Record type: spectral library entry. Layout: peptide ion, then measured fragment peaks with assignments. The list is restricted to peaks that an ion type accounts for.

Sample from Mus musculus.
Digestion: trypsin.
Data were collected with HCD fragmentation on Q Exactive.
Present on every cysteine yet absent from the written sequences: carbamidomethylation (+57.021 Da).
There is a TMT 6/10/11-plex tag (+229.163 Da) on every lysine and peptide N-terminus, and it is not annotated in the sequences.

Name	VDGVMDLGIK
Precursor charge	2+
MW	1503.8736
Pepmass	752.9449
m/z	intensità [%]	assegnazione
230.170	100.00	cleaved tag
301.244	22.58	a1
329.239	20.84	b1
376.276	56.98	y1
444.266	57.25	b2
489.361	9.37	y2
501.288	18.97	b3
546.381	21.57	y3
572.361	15.89	a4
600.356	20.47	b4
659.466	45.00	y4
731.395	6.80	b5
774.496	8.25	y5
846.423	41.18	b6
905.533	9.33	y6
959.505	7.33	b7
1016.528	12.45	b8
1061.623	10.16	y8
1129.615	3.15	b9
1176.650	4.32	y9
$$$$
Chance of being right: 99%

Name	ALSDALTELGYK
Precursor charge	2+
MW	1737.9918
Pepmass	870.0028
m/z	intensità [%]	assegnazione
230.170	100.00	cleaved tag
273.213	24.44	a1
301.208	52.39	b1
376.276	37.94	y1
386.297	9.77	a2
414.292	23.99	b2
473.329	9.04	a3
501.324	9.94	b3
539.340	15.75	y2
596.361	34.74	y3
598.335	3.56	b4-18
616.351	72.95	b4
687.388	28.05	b5
709.445	19.25	y4
772.479	3.63	a6
800.473	16.49	b6
820.478	3.93	y5-18
838.487	7.28	y5
860.999	3.24	parent-18^2
861.499	3.88	parent-17^2
883.512	6.38	b7-18
901.519	7.01	b7
939.536	12.36	y6
1012.553	5.78	b8-18
1030.563	10.50	b8
1052.623	6.51	y7
1123.657	11.04	y8
1143.647	3.56	b9
1200.668	3.76	b10
1325.718	4.10	y10
$$$$
Chance of being right: 99%